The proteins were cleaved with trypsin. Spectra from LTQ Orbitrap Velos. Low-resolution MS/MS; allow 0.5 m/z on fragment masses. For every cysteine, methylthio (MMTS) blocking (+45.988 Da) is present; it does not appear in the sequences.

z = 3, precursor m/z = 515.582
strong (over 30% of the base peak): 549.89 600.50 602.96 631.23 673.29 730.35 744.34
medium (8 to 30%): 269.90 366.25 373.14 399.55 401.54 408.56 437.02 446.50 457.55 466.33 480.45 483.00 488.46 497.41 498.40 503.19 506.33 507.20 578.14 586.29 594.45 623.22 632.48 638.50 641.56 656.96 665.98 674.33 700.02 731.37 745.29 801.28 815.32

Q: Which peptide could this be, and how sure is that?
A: {"VDIGMDVAASEFYK": "99%"}

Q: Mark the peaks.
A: 631.23 b6, 744.34 y6, 730.35 b7, 673.29 y5, 665.98 y12²⁺, 815.32 y7, 801.28 b8, 674.33 y5 isotope, 745.29 y6 isotope, 731.37 b7 isotope, 586.29 y4, 700.02 b13²⁺, 480.45 b10²⁺

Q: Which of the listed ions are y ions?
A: y4, y5, y6, y7 and y12.

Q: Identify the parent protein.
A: Enolase (BEMITA_LOCUS13484, A0A7S5HG60), residues 240 to 253.